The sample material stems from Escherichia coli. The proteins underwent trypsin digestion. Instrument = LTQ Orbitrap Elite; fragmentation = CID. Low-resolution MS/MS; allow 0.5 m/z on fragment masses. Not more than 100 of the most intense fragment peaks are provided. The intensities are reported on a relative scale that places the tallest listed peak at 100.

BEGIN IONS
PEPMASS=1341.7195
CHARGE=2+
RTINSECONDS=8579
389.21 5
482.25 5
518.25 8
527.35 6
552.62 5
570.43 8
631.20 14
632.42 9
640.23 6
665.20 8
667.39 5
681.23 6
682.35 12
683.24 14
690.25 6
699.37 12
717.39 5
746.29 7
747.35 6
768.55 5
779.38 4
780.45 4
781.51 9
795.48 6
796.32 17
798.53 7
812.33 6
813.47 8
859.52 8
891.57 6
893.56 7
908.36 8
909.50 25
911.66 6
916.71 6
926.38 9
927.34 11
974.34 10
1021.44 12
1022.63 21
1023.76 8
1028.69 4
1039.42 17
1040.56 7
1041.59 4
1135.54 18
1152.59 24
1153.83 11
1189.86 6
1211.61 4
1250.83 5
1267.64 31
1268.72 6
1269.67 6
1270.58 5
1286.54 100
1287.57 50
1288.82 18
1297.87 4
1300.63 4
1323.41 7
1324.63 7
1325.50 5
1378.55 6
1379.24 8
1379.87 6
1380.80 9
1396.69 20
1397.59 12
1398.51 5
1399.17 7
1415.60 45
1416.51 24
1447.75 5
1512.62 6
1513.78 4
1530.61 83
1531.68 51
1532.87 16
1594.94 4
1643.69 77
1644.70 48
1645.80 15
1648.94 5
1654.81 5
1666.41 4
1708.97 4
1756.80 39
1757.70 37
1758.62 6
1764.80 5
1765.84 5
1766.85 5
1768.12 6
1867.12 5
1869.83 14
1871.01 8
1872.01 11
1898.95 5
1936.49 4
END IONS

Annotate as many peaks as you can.
389.21 y3
518.25 y4
631.20 y5
746.29 y6
859.52 y7
974.34 y8
1286.54 y11
1415.60 y12
1530.61 y13
1643.69 y14
1756.80 y15
1869.83 y16
682.35 b7
926.38 b9
1039.42 b10
1152.59 b11
1267.64 b12
1396.69 b13
699.37 y12-H2O^2+
1512.62 y13-H2O
665.20 b7-NH3
796.32 b8-NH3
908.36 b9-H2O
909.50 b9-NH3
1021.44 b10-H2O
1135.54 b11-NH3
1378.55 b13-H2O
813.47 y14-H2O^2+ or b8
1040.56 b10 isotope
1268.72 b12 isotope
1287.57 y11 isotope
1416.51 y12 isotope
1513.78 y13-H2O isotope
1531.68 y13 isotope
1644.70 y14 isotope
1757.70 y15 isotope
1871.01 y16 isotope

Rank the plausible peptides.
LLQVGGNMLLLDEPTNDLDIETLR
Probability correct: 90%